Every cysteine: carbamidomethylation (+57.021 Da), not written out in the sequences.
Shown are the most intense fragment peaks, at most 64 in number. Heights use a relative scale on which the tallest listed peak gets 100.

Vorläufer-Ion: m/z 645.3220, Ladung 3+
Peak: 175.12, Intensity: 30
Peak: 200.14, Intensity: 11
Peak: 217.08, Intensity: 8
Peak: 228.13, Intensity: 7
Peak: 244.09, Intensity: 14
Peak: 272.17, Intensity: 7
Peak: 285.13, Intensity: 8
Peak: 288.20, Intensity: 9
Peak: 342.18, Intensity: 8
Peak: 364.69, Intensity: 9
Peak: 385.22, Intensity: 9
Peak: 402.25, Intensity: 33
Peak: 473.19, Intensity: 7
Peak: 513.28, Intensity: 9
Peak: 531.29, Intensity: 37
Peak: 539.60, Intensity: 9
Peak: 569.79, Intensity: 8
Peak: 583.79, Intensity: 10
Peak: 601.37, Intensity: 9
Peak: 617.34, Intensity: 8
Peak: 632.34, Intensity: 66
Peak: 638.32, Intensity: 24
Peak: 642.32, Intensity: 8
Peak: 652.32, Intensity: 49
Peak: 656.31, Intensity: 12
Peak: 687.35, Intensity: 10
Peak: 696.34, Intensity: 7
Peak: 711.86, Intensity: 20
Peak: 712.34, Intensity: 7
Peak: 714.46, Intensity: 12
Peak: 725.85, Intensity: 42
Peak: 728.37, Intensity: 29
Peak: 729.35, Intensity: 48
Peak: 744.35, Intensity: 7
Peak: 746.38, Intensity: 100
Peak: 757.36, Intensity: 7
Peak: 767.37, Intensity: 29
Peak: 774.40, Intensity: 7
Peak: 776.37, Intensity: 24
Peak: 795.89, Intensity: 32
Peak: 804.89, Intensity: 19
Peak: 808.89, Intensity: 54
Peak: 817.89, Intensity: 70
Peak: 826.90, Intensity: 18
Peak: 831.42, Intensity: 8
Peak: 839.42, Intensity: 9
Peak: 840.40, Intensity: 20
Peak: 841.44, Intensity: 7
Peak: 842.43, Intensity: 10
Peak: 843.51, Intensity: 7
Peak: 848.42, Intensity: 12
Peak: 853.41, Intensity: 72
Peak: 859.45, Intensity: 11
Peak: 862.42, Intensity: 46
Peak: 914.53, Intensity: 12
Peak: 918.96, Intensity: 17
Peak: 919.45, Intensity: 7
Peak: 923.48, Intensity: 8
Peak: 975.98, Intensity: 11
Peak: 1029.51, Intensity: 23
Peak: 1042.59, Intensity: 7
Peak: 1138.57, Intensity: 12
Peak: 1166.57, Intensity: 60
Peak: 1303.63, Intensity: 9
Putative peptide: MKEEMDGAQAELNALKR (prob. 0.90)
Formula: C79H136N24O28S2 | Calculated mass: 1932.9397 Da | Precursor mass error: +2.3 ppm | Intensity explained: 7% | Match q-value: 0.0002 | Protein's organism: Mus musculus | Residues the ladder does not order: M1-A8, N13-K16
Fragment assignments:
Peak: 175.12, Intensity: 30 y1
Peak: 200.14, Intensity: 11 y3-NH3 2+
Peak: 217.08, Intensity: 8 unknown
Peak: 228.13, Intensity: 7 unknown
Peak: 244.09, Intensity: 14 unknown
Peak: 272.17, Intensity: 7 unknown
Peak: 285.13, Intensity: 8 unknown
Peak: 288.20, Intensity: 9 unknown
Peak: 342.18, Intensity: 8 unknown
Peak: 364.69, Intensity: 9 unknown
Peak: 385.22, Intensity: 9 unknown
Peak: 402.25, Intensity: 33 unknown
Peak: 473.19, Intensity: 7 unknown
Peak: 513.28, Intensity: 9 y9-NH3 2+
Peak: 531.29, Intensity: 37 unknown
Peak: 539.60, Intensity: 9 unknown
Peak: 569.79, Intensity: 8 unknown
Peak: 583.79, Intensity: 10 unknown
Peak: 601.37, Intensity: 9 y5
Peak: 617.34, Intensity: 8 unknown
Peak: 632.34, Intensity: 66 unknown
Peak: 638.32, Intensity: 24 unknown
Peak: 642.32, Intensity: 8 unknown
Peak: 652.32, Intensity: 49 unknown
Peak: 656.31, Intensity: 12 unknown
Peak: 687.35, Intensity: 10 unknown
Peak: 696.34, Intensity: 7 unknown
Peak: 711.86, Intensity: 20 unknown
Peak: 712.34, Intensity: 7 unknown
Peak: 714.46, Intensity: 12 y6
Peak: 725.85, Intensity: 42 unknown
Peak: 728.37, Intensity: 29 unknown
Peak: 729.35, Intensity: 48 unknown
Peak: 744.35, Intensity: 7 unknown
Peak: 746.38, Intensity: 100 unknown
Peak: 757.36, Intensity: 7 unknown
Peak: 767.37, Intensity: 29 unknown
Peak: 774.40, Intensity: 7 unknown
Peak: 776.37, Intensity: 24 unknown
Peak: 795.89, Intensity: 32 unknown
Peak: 804.89, Intensity: 19 unknown
Peak: 808.89, Intensity: 54 unknown
Peak: 817.89, Intensity: 70 unknown
Peak: 826.90, Intensity: 18 unknown
Peak: 831.42, Intensity: 8 unknown
Peak: 839.42, Intensity: 9 unknown
Peak: 840.40, Intensity: 20 unknown
Peak: 841.44, Intensity: 7 unknown
Peak: 842.43, Intensity: 10 unknown
Peak: 843.51, Intensity: 7 y7
Peak: 848.42, Intensity: 12 unknown
Peak: 853.41, Intensity: 72 unknown
Peak: 859.45, Intensity: 11 unknown
Peak: 862.42, Intensity: 46 unknown
Peak: 914.53, Intensity: 12 y8
Peak: 918.96, Intensity: 17 unknown
Peak: 919.45, Intensity: 7 unknown
Peak: 923.48, Intensity: 8 unknown
Peak: 975.98, Intensity: 11 unknown
Peak: 1029.51, Intensity: 23 unknown
Peak: 1042.59, Intensity: 7 y9
Peak: 1138.57, Intensity: 12 unknown
Peak: 1166.57, Intensity: 60 unknown
Peak: 1303.63, Intensity: 9 unknown

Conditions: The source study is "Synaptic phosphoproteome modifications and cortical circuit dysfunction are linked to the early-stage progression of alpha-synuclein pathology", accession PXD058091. The specimen is from Mus musculus. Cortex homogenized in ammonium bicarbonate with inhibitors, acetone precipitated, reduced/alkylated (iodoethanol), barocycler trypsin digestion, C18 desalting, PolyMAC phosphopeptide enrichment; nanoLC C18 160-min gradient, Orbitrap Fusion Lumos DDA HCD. Conditions of this sample: strain: C57; material: sensorimotor cortex homogenate; treatment: alpha-synuclein preformed fibrils; time: 3 months post-injection; extract: phosphopeptide enrichment (PolyMAC). Proteins were digested with trypsin. MS instrument: Orbitrap Fusion Lumos | fragmentation: HCD.